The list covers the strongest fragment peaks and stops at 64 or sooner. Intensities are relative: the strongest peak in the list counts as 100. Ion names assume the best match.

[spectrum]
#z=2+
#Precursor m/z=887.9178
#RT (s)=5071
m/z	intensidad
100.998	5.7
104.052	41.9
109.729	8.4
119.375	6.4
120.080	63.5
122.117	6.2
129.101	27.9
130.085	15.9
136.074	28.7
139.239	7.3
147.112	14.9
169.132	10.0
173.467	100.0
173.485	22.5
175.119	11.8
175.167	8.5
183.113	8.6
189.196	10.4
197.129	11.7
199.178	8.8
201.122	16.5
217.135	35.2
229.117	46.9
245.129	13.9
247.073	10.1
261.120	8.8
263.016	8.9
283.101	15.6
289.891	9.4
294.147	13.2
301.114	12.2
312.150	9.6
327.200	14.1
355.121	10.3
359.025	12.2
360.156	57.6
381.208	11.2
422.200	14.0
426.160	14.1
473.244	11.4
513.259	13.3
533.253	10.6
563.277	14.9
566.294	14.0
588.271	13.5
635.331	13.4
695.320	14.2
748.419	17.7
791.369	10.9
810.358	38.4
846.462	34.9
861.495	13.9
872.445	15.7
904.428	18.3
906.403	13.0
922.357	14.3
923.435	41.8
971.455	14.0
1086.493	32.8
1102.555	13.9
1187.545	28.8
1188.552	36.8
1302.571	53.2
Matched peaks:
147.112,y(1) +K
381.208,y(3) +YA
566.294,y(5) +NA
695.320,y(6) +E
810.358,y(7) +D
923.435,y(8) +I
1086.493,y(9) +Y
1187.545,y(10) +T
1302.571,y(11) +D
229.117,b(2) +LD
360.156,b(3) +M
473.244,b(4) +L
588.271,b(5) +D
129.101,y(1)-H2O
130.085,y(1)-NH3
906.403,y(8)-NH3
201.122,a(2)
104.052,Imm-M
136.074,Imm-Y
1188.552,y(10) M+1
Top candidate: LDMLDTYIDENAYAK, probability 99%
Molecular formula: C78H119N17O28S
Share of listed intensity explained: 45%
Bond coverage: 11 of 14
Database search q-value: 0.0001
Precursor neutral mass: 1773.821 Da
Order not shown by the fragments: L1-D2, N11-A12, Y13-A14

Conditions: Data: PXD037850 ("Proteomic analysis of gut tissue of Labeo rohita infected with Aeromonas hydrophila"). The sample was prepared from Labeo rohita. Sample conditions: material: intestine tissue; treatment: vehicle (PBS injection); time: 48 hours post infection. Protease used: trypsin. Note that the data were acquired on Orbitrap Fusion with HCD fragmentation.